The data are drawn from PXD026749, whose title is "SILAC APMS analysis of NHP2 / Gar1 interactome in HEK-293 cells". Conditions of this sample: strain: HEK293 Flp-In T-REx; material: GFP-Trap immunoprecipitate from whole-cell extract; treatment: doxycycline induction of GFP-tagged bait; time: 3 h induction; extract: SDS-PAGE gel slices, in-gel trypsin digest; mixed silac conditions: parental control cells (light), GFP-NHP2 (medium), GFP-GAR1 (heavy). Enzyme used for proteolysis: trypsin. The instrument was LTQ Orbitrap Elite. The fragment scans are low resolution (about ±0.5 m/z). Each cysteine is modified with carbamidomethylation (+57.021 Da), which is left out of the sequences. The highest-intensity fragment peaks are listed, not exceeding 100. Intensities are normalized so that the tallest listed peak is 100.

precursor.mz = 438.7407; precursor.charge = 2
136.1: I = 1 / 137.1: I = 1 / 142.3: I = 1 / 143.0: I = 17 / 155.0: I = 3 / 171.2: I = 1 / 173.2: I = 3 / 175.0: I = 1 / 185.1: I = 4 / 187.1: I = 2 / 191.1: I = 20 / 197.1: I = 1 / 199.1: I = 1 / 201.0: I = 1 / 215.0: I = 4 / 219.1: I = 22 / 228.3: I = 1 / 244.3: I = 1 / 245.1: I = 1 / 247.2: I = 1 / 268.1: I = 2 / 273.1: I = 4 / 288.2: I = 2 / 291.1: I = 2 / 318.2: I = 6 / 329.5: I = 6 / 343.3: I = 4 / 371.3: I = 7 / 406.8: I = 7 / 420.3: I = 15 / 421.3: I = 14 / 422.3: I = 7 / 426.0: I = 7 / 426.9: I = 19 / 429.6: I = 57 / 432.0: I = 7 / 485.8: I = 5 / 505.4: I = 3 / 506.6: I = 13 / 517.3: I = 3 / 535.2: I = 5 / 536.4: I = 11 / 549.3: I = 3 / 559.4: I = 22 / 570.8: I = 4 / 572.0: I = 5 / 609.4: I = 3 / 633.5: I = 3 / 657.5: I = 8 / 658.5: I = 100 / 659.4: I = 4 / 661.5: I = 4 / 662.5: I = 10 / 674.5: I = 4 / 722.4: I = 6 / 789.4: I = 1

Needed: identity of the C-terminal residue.
K (lysine).

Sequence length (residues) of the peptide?
7 amino acid residues.

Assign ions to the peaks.
155.0 is y1; 559.4 is y4; 658.5 is y5; 219.1 is b2; 318.2 is b3; 609.4 is b5; 722.4 is b6; 191.1 is a2; 429.6 is p-H2O++; 136.1 is imm. Y; 659.4 is y5 iso1

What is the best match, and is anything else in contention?
SMVQYLK(+8) [0.98]

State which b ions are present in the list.
b2, b3, b5 and b6.

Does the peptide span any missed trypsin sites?
There are none.